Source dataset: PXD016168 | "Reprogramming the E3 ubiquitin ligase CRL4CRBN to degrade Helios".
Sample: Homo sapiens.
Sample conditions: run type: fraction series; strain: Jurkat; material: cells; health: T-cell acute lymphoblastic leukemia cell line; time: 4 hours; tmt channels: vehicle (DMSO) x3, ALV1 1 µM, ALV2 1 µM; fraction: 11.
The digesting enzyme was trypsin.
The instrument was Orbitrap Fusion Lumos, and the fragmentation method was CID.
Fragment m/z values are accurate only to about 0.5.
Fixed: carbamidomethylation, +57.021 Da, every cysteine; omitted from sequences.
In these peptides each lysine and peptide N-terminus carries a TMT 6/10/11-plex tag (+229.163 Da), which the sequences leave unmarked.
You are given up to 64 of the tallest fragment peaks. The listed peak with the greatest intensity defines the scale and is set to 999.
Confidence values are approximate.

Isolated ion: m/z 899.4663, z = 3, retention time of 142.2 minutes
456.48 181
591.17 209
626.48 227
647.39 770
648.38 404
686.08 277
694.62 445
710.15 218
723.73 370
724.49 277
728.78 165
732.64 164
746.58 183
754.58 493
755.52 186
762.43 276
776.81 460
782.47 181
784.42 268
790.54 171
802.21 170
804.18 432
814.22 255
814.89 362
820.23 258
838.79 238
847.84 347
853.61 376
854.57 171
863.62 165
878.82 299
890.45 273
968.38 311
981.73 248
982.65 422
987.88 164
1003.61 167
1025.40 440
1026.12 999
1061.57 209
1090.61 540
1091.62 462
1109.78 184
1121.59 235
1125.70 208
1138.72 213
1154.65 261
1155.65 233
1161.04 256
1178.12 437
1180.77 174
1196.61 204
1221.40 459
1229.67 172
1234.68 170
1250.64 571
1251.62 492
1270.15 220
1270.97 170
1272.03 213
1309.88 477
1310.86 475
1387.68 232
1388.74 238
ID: ILGLQVQQAEHCSIQDAQAAMR (0.99)
PTMs: only the fixed ones
Elemental formula: C110[13C]4H191N34[15N]O36S2
Theoretical neutral mass: 2695.3737 Da
Precursor mass error: +1.3 ppm
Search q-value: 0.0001
Source protein: RNA exonuclease 4 (REXO4, Q9GZR2)
Protein positions: 371-392
Measured neutral mass: 2695.377 Da
Order not fixed by the main ion series: I1-L2, A17-R22
What each peak is:
456.48 → b2
626.48 → b4
647.39 → y6
648.38 → y6 isotope
694.62 → y12++
728.78 → y19+++
754.58 → b5
755.52 → b5 isotope
762.43 → y7
804.18 → b12++
847.84 → b13++
853.61 → b6
854.57 → b6 isotope
890.45 → y8
968.38 → b15++
981.73 → b7
1003.61 → y9
1025.40 → b16++
1090.61 → y10
1091.62 → y10 isotope
1109.78 → b8
1180.77 → b9
1250.64 → y11
1251.62 → y11 isotope
1309.88 → b10
1310.86 → b10 isotope
1387.68 → y12
1388.74 → y12 isotope